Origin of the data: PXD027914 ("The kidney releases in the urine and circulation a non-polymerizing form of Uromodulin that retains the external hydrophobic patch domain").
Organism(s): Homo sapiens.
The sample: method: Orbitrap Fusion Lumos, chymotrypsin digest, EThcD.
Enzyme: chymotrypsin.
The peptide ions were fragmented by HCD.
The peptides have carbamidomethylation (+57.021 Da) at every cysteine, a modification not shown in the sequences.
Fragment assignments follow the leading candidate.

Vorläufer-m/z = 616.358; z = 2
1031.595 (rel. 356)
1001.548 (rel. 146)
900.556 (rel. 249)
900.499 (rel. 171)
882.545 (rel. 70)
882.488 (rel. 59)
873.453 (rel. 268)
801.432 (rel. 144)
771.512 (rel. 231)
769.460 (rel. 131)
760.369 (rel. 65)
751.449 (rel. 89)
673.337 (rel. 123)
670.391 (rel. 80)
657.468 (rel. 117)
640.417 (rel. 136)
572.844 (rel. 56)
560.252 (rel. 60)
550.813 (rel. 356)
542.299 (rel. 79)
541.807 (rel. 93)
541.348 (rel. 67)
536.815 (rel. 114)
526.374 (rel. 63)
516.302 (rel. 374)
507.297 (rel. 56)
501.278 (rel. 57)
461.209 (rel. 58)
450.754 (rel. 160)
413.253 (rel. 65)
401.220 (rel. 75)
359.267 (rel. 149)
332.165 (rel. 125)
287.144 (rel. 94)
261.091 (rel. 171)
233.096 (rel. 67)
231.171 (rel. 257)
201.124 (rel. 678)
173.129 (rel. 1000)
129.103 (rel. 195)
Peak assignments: 173.13 a2+, 201.12 b2+, 231.17 y2+, 233.10 ME-CO internal, 261.09 ME internal, 332.17 b3+, 359.27 y3+, 413.25 NGKI internal, 461.21 b4+, 501.28 b9++, 507.30 y9-H2O++, 516.30 y9++, 541.81 b10-H2O++, 542.30 b10-NH3++, 550.81 b10++, 572.84 y10++, 657.47 y6+, 760.37 b7+, 771.51 y7+, 873.45 b8+, 882.55 y8-H2O+, 900.56 y8+, 1001.55 b9+, 1031.60 y9+
Sequence: SLMENGKIKVL
Confidence: very high
Calculated monoisotopic mass: 1230.7006 Da; Intensity explained: 74%; Backbone bonds with an ion: 9 of 10; Source protein: Apolipoprotein D (APOD, P05090); Residues: 67-77; Protein's organism: Homo sapiens; Measured neutral mass: 1230.701 Da; Residues whose order the peaks leave open: G6-K7